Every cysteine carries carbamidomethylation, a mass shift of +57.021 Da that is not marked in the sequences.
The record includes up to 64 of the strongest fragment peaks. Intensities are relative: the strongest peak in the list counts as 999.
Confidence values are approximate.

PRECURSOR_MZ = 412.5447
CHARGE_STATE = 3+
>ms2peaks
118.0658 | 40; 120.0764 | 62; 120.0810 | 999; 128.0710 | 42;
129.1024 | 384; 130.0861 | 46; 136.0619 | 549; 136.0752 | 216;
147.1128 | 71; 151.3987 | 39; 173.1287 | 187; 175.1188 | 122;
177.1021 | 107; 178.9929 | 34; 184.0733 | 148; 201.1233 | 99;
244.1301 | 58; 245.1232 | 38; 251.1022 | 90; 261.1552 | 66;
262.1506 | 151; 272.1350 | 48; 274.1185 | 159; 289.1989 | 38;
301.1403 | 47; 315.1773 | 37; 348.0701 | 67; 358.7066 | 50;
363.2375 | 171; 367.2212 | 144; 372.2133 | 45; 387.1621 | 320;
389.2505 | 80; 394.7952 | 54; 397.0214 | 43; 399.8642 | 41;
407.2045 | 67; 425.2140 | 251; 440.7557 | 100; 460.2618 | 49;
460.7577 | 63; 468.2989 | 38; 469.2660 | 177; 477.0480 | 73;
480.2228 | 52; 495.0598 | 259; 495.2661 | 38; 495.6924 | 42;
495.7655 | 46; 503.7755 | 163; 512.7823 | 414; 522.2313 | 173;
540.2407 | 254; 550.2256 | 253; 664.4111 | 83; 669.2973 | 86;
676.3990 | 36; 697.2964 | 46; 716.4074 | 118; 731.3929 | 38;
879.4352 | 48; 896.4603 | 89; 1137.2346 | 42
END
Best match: LSGFS(+79.97)FKKNK
Confidence: very strong
Close rivals: nothing close
Monoisotopic mass: 1234.6111 Da
Share of listed intensity explained: 37%
Backbone bonds with an ion: 5 of 9
Source protein: Myristoylated alanine-rich C-kinase substrate (MARCKS, P29966)
Taxon: Homo sapiens
Order not shown by the fragments: L1-S2, G3-S5, F6-K7
Fragment assignments:
ion	m/z
y1+	147.1128
y2+	261.1552
y3+	389.2505
y5+	664.4111
b2+	201.1233
y1-H2O+	129.1024
y1-NH3+	130.0861
y2-NH3+	244.1301
y6-H3PO4++	367.2212
y6-H2O++	407.2045
y7-H3PO4++	440.7557
y8-H3PO4++	469.2660
y9-H3PO4++	512.7823
a2+	173.1287
imm F	120.0810

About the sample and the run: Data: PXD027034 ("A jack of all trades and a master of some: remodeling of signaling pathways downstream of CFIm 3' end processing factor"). The sample analysed here came from Homo sapiens. Sample details: material: cultured cells (cell line). The instrument used was Q Exactive HF.